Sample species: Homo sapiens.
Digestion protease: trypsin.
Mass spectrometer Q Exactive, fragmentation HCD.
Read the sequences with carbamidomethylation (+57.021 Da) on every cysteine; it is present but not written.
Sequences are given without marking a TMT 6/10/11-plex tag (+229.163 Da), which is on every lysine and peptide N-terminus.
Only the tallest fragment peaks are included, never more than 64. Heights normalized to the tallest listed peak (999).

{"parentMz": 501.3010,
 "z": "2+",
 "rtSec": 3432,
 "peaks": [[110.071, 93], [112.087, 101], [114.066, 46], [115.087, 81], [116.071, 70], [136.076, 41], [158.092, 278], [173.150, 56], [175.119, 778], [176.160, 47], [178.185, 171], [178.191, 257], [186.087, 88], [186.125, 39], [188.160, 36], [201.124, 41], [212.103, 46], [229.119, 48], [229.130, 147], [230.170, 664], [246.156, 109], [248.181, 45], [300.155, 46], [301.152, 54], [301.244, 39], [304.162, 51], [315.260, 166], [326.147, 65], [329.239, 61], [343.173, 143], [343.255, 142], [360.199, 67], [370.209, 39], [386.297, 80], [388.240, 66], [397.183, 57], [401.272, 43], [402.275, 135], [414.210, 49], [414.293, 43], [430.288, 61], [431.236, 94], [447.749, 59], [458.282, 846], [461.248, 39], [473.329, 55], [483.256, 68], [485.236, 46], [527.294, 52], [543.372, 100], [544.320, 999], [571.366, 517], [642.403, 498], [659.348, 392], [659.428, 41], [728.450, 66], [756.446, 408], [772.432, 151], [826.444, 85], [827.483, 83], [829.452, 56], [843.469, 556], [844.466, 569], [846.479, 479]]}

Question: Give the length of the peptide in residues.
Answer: 7 residues in total.

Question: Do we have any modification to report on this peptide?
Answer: No modification to report.

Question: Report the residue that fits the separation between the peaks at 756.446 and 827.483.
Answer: The difference is 71.037, which corresponds to alanine (A), residue mass 71.037.

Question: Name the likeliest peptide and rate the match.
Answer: IDIANAR
Reliability: 99%

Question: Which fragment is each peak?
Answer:
m/z 175.119: y1
m/z 246.156: y2
m/z 360.199: y3
m/z 431.236: y4
m/z 544.320: y5
m/z 659.348: y6
m/z 343.255: b1
m/z 458.282: b2
m/z 571.366: b3
m/z 642.403: b4
m/z 756.446: b5
m/z 827.483: b6
m/z 158.092: y1-17
m/z 229.130: y2-17
m/z 343.173: y3-17
m/z 414.210: y4-17
m/z 527.294: y5-17
m/z 315.260: a1
m/z 430.288: a2
m/z 543.372: a3
m/z 728.450: a5
m/z 186.087: int(AN)
m/z 201.124: int(DI-28)
m/z 229.119: int(DI)
m/z 300.155: int(DIA)
m/z 370.209: int(IANA)
m/z 112.087: immonium R-17
m/z 230.170: whole tag

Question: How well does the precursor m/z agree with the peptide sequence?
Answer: The theoretical m/z is 501.3007, which gives an error of +0.6 ppm.

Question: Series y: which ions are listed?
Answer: y1, y2, y3, y4, y5 and y6.

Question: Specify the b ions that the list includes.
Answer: b1, b2, b3, b4, b5 and b6.

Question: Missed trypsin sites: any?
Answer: No site was missed.